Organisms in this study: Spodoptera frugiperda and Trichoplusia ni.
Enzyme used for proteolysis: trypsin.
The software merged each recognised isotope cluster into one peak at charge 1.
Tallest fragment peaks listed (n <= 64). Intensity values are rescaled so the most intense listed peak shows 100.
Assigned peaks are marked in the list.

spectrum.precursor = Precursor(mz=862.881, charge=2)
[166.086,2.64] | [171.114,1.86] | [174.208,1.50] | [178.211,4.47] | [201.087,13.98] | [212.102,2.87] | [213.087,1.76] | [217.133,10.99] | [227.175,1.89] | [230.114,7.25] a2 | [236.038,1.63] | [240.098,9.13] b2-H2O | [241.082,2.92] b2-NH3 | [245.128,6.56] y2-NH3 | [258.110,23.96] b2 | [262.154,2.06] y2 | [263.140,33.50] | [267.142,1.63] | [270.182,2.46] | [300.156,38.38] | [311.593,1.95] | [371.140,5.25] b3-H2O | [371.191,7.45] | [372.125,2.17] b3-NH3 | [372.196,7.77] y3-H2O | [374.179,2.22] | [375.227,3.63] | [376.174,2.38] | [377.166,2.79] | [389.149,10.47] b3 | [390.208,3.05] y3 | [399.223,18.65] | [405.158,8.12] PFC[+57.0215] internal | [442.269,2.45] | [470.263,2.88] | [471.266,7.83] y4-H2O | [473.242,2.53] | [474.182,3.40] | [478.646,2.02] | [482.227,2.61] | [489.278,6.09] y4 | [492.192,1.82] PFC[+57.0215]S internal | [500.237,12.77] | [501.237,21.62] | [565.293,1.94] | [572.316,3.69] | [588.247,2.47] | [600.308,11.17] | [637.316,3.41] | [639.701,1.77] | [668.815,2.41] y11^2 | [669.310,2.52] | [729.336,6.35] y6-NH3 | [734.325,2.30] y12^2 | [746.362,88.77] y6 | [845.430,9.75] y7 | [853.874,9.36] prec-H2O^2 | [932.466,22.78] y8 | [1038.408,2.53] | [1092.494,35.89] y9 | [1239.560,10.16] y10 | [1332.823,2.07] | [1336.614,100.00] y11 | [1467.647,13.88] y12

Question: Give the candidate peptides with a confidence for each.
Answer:
#1 QEMPFC[+57.0215]SVPC[+57.0215]VQSR: 99%

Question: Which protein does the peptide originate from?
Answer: Uncharacterized protein LOC113505954 (LOC113505954, A0A7E5WWU7, Trichoplusia ni), residues 706 to 719.

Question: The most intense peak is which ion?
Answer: The ion at m/z 1336.614 is y11, corresponding to the last 11 residues (PFCSVPCVQSR), charge 1+.

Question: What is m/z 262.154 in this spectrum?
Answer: m/z 262.154 = y2; the last 2 residues (SR), charge 1+.

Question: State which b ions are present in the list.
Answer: b2 and b3.